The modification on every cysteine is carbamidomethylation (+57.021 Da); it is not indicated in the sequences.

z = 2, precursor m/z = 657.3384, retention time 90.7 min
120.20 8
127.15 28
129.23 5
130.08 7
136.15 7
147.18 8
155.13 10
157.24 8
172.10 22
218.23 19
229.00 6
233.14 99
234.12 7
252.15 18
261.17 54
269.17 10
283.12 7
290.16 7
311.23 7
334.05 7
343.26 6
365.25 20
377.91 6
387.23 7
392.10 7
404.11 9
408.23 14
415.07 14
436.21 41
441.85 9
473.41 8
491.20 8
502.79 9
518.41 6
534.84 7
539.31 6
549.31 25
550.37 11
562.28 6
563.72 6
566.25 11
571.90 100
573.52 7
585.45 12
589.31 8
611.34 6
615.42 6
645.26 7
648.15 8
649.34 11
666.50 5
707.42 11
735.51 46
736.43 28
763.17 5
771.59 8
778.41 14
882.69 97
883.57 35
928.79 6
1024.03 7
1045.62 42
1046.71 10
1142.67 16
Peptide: GNPYFWLAFAK
Probability correct: 99%
Mods: none
Calculated monoisotopic mass: 1312.6604 Da
Error: +1.4 ppm
Bonds covered: 9 of 10
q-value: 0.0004
From protein: 5'-nucleotidase SurE (surE, A9VY48)
Location: 201-211
Precursor neutral mass: 1312.662 Da
Residues the ladder does not order: G1-N2
Interpreted peaks: 120.20 (immonium F) | 129.23 (y(1)-H2O) | 130.08 (y(1)-NH3) | 136.15 (immonium Y) | 147.18 (y(1)) | 155.13 (b(2)-NH3) | 172.10 (b(2)) | 218.23 (y(2)) | 252.15 (b(3)-NH3) | 269.17 (b(3)) | 365.25 (y(3)) | 436.21 (y(4)) | 441.85 (y(7)++) | 549.31 (y(5)) | 550.37 (y(5) M+1) | 562.28 (b(5)-NH3) | 571.90 (y(9)++) | 735.51 (y(6)) | 736.43 (y(6) M+1) | 882.69 (y(7)) | 883.57 (y(7) M+1) | 1045.62 (y(8)) | 1046.71 (y(8) M+1) | 1142.67 (y(9))

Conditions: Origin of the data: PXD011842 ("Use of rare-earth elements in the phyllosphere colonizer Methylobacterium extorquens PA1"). The biological source of the sample is Methylorubrum extorquens PA1. The sample: strain: PA1; material: bacterial cells. Protein cleavage by trypsin. Instrument = Orbitrap Fusion; fragmentation = HCD. Fragment m/z values are accurate only to about 0.5.